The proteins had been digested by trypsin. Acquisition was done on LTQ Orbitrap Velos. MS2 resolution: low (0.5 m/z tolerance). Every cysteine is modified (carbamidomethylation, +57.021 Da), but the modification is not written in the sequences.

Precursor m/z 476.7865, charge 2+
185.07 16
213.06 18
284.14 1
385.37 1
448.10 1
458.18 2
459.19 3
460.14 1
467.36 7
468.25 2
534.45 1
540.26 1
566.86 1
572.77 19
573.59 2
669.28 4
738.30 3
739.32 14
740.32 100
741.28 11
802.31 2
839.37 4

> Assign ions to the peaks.
ion	m/z
y5	669.28
y6	740.32
y7	839.37
b2	213.06
b3	284.14
b7	802.31
a2	185.07
y6 isotope	741.28

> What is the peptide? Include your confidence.
IVAEEFLK[+4.0251] 99%

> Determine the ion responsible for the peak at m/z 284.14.
What appears at m/z 284.14 is b3, namely the first 3 residues (IVA), charge 1+.

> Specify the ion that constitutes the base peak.
What appears at m/z 740.32 is y6, namely the last 6 residues (AEEFLK), charge 1+.

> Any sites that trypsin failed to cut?
None were missed.